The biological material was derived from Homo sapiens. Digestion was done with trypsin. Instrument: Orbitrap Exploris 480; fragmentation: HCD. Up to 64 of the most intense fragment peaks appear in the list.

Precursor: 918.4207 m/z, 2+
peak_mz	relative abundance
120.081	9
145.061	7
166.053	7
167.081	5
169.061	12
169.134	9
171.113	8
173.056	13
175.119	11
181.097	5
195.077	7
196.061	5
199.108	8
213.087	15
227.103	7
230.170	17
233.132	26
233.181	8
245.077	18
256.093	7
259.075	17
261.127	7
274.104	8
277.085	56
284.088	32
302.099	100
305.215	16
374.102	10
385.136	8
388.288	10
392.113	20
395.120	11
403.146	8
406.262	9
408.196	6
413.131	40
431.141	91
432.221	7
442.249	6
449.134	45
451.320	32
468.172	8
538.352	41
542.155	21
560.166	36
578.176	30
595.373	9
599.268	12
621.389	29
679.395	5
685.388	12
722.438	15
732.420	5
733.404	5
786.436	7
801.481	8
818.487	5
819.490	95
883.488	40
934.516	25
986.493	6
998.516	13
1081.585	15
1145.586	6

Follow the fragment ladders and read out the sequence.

Precursor m/z = 918.4207, charge = 2+, neutral mass = 1834.827 Da.

y ions read from the C-terminal end; the starting point is water plus a proton (19.018):
y1 451.320: +432.302 = K(+304.21)
y2 538.352: +87.032 = S
y3 685.388: +147.036 = M(+15.99)
y4 786.436: +101.048 = T
y5 883.488: +97.052 = P
y6 998.516: +115.028 = D
y7 1145.586: +147.070 = F
Step from the last y ion to MH+: 690.25 = residues left unassigned

b series, read from the N-terminus, beginning at a proton (1.007):
b 302.099: +301.092 = maybe D + W; order not shown
b 431.141: +129.042 = E
b 578.176: +147.035 = M(+15.99)

Given the precursor mass, the b ion at 578.176 and the y ion at 1145.586 break bonds that are 113.08 apart: L/I

Sequence with mass gaps: [301.092]EM(ox)LFDPTM(ox)SK(tmtpro). L stands for leucine or isoleucine, which have the same mass.

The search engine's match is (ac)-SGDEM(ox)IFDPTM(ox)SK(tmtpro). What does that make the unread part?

- (ac)-SGD: calculated 301.091, observed 301.092
Calculated mass 1834.829 Da; observed 1834.827 Da.

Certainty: 0.99
Peak assignments: 120.08 imm. F, 145.06 internal GD-CO, 169.06 b2-H2O, 171.11 internal PT-CO, 173.06 internal GD, 181.10 internal PT-H2O, 199.11 internal PT, 213.09 internal DP, 233.13 internal M(ox)I-CO, 245.08 internal DE, 259.08 internal EM(ox)-H2O, 261.13 internal M(ox)I, 274.10 a3, 277.09 internal EM(ox), 284.09 b3-H2O, 302.10 b3, 305.22 intact tag, 374.10 internal DEM(ox)-H2O, 392.11 internal DEM(ox), 403.15 a4, 408.20 internal M(ox)IF, 413.13 b4-H2O, 431.14 b4, 449.13 internal GDEM(ox), 451.32 y1, 538.35 y2, 560.17 b5-H2O, 578.18 b5, 621.39 y3-CH4SO, 685.39 y3, 722.44 y4-CH4SO, 786.44 y4, 819.49 y5-CH4SO, 883.49 y5, 934.52 y6-CH4SO, 998.52 y6, 1081.59 y7-CH4SO, 1145.59 y7